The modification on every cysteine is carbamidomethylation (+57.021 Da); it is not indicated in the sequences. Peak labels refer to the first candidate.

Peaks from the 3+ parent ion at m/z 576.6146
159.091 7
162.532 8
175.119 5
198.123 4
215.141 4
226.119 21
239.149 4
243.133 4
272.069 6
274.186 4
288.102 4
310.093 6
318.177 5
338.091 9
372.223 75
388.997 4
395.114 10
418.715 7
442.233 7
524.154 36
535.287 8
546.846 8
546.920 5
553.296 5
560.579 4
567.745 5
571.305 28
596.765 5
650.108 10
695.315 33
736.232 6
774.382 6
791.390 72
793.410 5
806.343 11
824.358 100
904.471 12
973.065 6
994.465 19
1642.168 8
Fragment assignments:
| m/z | ion |
|---|---|
| 372.223 | y3 |
| 535.287 | y4 |
| 695.315 | y5 |
| 824.358 | y6 |
| 994.465 | y8 |
| 571.305 | b5 |
| 791.390 | b7 |
| 904.471 | b8 |
| 806.343 | y6-H2O |
| 553.296 | b5-H2O |
| 198.123 | internal PQ-CO |
| 226.119 | internal PQ |
| 243.133 | internal EL |
Proposed peptide: KELEAYGIECYPQK
Match confidence: confident
Modifications: only the fixed ones
Theoretical neutral mass: 1726.8236 Da
Intensity explained: 67%
Backbone bonds with an ion: 7 of 13
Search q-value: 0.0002
Protein: Neuronal-specific septin-3 (LOC113098176, A0A6P6PCW2)
Protein positions: 247-260
Precursor neutral mass: 1726.822 Da

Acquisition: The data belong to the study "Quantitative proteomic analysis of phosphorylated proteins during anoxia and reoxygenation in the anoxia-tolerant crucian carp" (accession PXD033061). Sample organism: Carassius carassius. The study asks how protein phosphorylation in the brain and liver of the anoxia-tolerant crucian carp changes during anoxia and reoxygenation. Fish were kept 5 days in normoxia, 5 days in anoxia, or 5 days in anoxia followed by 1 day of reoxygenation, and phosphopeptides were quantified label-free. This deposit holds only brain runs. The protein sample was treated with trypsin for digestion. Run on Q Exactive.